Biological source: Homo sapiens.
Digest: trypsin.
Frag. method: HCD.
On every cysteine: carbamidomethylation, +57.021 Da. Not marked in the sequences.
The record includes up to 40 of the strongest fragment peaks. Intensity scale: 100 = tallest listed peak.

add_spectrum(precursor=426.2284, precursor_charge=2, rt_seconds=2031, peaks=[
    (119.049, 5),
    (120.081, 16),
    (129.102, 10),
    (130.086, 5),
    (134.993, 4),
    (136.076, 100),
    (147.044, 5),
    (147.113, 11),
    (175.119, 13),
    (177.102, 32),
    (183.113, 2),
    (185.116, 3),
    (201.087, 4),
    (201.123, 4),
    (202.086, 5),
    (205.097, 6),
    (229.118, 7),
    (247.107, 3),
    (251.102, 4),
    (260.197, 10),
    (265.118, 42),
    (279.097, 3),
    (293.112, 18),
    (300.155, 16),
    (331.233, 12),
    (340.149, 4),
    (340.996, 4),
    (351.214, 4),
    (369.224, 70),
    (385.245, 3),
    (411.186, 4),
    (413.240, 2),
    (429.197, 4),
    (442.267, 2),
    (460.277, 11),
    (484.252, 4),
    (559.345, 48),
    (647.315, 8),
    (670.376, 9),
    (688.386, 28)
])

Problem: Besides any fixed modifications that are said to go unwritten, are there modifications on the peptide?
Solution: None to report.

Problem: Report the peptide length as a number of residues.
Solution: 7 residues long.

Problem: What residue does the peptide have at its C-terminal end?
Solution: K = lysine.

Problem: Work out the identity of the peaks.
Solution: [(147.113, "y1+"), (260.197, "y2+"), (331.233, "y3+"), (460.277, "y4+"), (559.345, "y5+"), (688.386, "y6+"), (293.112, "b2+"), (129.102, "y1-H2O+"), (130.086, "y1-NH3+"), (442.267, "y4-H2O+"), (670.376, "y6-H2O+"), (265.118, "a2+"), (201.087, "internal EA"), (201.123, "internal EV-CO"), (229.118, "internal EV"), (300.155, "internal VEA"), (413.240, "internal VEAL"), (429.197, "internal EVEA"), (136.076, "immonium Y")]

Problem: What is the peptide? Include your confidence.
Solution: YEVEALK
Certainty: 0.99

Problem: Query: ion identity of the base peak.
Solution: mz=136.076; ion=immonium Y; description=the immonium ion of tyrosine